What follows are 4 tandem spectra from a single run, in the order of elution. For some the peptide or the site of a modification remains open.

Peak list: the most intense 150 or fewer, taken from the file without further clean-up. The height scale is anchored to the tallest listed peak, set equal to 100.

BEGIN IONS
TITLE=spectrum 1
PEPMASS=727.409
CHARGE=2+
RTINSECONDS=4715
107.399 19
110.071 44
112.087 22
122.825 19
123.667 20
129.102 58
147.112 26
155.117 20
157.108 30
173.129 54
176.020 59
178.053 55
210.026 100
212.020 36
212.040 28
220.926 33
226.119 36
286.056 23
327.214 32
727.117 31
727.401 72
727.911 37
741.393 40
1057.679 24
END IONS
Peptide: RVAPWMPLREAK
Confidence: 0.90
Chemical formula: C66H108N20O15S
Labelled peaks:
129.102,y1-H2O
741.393,b6
327.214,b3
147.112,y1
112.087,imm R-NH3

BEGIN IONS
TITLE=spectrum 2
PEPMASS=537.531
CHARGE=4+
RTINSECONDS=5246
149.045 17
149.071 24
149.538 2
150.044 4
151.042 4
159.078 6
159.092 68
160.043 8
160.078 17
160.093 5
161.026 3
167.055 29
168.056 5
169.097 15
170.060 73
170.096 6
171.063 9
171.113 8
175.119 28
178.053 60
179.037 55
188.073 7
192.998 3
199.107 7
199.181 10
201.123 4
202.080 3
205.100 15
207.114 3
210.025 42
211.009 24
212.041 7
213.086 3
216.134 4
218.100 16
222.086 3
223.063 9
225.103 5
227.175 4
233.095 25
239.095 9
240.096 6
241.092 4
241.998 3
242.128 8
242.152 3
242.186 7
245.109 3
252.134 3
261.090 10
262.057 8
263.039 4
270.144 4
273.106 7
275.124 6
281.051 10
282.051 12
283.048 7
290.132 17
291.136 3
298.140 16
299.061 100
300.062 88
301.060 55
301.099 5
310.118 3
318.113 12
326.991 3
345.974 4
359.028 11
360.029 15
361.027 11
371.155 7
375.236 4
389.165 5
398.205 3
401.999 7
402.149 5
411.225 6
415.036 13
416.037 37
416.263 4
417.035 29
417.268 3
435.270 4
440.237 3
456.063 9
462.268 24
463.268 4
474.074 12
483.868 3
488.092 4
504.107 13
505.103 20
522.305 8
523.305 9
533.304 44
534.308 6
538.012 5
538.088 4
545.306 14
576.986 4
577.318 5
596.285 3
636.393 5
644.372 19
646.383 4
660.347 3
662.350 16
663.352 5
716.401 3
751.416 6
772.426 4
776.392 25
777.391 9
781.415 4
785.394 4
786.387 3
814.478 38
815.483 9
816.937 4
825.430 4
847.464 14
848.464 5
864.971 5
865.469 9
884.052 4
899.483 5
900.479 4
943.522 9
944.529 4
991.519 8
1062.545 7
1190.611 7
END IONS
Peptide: WMTPAELKQASKNEASTVR
Confidence: 0.99
Chemical formula: C92H151N27O30S
Labelled peaks:
159.092,imm W
533.304,y5
175.119,y1
776.392,y7
462.268,y4
290.132,a2
662.350,y6
777.391,y7+i
865.469,y16^2+i
991.519,y9
1190.611,y11
1062.545,y10
534.308,y5+i
577.318,y16^3+i
663.352,y6+i
864.971,y16^2
375.236,y3
463.268,y4+i
576.986,y16^3
716.401,y13^2
291.136,a2+i
440.237,y12^3
Probably co-isolated: MEGLVEQLR/2 at m/z 537.78, with b2 261.090, b3 318.113, y3 416.263, y4 545.306, y5 644.372, y7 814.478, y8 943.522

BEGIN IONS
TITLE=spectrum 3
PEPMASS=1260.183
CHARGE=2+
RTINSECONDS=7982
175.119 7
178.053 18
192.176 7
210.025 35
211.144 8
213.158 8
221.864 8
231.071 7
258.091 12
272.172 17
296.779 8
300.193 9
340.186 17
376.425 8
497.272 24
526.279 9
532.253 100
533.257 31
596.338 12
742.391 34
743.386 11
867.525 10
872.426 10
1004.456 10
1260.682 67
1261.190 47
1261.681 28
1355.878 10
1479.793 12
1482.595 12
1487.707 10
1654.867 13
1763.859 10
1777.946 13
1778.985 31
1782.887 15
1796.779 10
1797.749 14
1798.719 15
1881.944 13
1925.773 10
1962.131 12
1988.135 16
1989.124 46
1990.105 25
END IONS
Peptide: VLSPLEVQLDVGRLEEPLPC[+57.0215]AGK
Confidence: 0.60
Labelled peaks:
532.253,y5
742.391,y7
533.257,y5+i
340.186,int. PLE
1988.135,b18
1777.946,b16
300.193,b3
213.158,b2

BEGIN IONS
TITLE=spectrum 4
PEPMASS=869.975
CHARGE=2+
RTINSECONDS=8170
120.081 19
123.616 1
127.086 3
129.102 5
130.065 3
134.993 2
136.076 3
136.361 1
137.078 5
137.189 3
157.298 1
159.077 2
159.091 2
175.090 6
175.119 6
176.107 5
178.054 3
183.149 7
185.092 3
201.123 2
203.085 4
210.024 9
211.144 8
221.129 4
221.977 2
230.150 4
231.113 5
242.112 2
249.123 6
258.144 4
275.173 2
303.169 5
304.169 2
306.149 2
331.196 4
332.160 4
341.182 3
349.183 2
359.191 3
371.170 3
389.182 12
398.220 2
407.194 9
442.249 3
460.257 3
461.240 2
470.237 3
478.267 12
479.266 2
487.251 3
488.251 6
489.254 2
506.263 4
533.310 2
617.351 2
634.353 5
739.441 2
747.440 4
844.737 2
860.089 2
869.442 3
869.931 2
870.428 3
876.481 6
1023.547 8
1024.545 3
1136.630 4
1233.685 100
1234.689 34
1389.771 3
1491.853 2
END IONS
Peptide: FTTGVPLFEITALSSR
Confidence: 0.99
Chemical formula: C80H127N19O24
Labelled peaks:
1233.685,y11
1234.689,y11+i
120.081,imm F
478.267,a5
389.182,b4-H2O
407.194,b4
211.144,int. PL
1023.547,y9
183.149,int. PL-CO
249.123,b2
488.251,b5-H2O
175.119,y1
876.481,y8
231.113,b2-H2O
634.353,y6
1136.630,y10
258.144,int. TGV
332.160,b3-H2O
221.129,a2
506.263,b5
747.440,y7
359.191,int. TTGV
1389.771,y13
1024.545,y9+i
349.183,y3
159.077,int. TG
201.123,int. LS
489.254,b5-H2O+i
533.310,y5
479.266,a5+i
617.351,y11^2

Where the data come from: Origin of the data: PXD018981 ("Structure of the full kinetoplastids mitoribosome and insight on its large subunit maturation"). Species listed for the study: Leishmania tarentolae and Trypanosoma cruzi cruzi. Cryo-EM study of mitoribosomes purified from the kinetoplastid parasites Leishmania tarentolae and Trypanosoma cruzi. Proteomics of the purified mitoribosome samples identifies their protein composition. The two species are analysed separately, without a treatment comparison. Digested with trypsin. Instrument: Q Exactive (fragmentation by HCD).